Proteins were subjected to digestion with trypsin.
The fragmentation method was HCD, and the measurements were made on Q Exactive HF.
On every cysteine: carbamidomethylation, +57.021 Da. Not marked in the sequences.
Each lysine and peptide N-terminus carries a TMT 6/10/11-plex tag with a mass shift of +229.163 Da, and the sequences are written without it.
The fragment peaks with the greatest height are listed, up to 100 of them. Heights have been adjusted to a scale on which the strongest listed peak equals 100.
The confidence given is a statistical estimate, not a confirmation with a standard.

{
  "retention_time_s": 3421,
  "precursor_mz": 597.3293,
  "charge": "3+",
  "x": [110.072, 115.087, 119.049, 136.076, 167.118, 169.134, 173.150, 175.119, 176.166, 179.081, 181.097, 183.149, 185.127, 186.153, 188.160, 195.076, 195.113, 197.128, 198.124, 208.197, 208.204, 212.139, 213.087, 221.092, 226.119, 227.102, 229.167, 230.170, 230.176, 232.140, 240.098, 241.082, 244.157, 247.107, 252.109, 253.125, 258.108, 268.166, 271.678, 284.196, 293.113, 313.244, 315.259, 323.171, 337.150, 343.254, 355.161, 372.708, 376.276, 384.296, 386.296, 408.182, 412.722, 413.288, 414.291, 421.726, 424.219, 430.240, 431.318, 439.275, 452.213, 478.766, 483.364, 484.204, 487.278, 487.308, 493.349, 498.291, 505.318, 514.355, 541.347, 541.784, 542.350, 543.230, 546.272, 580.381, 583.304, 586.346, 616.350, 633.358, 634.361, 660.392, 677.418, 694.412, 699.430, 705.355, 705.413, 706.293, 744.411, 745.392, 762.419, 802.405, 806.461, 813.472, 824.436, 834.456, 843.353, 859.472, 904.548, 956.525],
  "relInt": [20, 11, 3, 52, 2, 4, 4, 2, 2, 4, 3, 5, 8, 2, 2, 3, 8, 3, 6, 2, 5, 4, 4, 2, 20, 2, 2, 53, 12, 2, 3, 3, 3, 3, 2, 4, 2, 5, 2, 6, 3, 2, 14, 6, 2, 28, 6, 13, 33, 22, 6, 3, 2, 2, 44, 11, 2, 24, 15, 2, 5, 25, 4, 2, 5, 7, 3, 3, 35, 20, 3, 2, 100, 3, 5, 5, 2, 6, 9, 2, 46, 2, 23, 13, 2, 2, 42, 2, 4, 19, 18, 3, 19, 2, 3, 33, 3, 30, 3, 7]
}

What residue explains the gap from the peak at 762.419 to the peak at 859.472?
Gap of 97.053 observed, consistent with residue mass 97.053 for proline (P).

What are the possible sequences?
LAQYEPPQEEK
ID confidence: 99%

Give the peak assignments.
136.076 [imm. Y] | 167.118 [internal PP-CO] | 195.113 [internal PP] | 198.124 [internal PQ-CO] | 226.119 [internal PQ] | 227.102 [internal EP] | 230.170 [tag ion] | 240.098 [internal QE-H2O] | 244.157 [y2-H2O^2] | 258.108 [internal QE] | 293.113 [internal YE] | 315.259 [a1] | 323.171 [internal PPQ] | 337.150 [internal PQE-H2O] | 343.254 [b1] | 355.161 [internal PQE] | 372.708 [y4-H2O^2] | 376.276 [y1] | 386.296 [a2] | 414.291 [b2] | 421.726 [y5-NH3^2] | 430.240 [y5^2] | 452.213 [internal EPPQ] | 478.766 [y6^2] | 484.204 [internal PQEE] | 487.308 [y2-H2O] | 505.318 [y2] | 514.355 [a3] | 542.350 [b3] | 616.350 [y3-H2O] | 634.361 [y3] | 677.418 [a4] | 705.413 [b4] | 744.411 [y4-H2O] | 745.392 [y4-NH3] | 762.419 [y4] | 806.461 [a5] | 834.456 [b5] | 859.472 [y5] | 956.525 [y6]

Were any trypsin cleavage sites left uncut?
None were missed.

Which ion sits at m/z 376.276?
Identity of m/z 376.276: y1 - the last residue (K), charge 1+.

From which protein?
c-Myc-binding protein (MYCBP, Q99417), residues 90 to 100.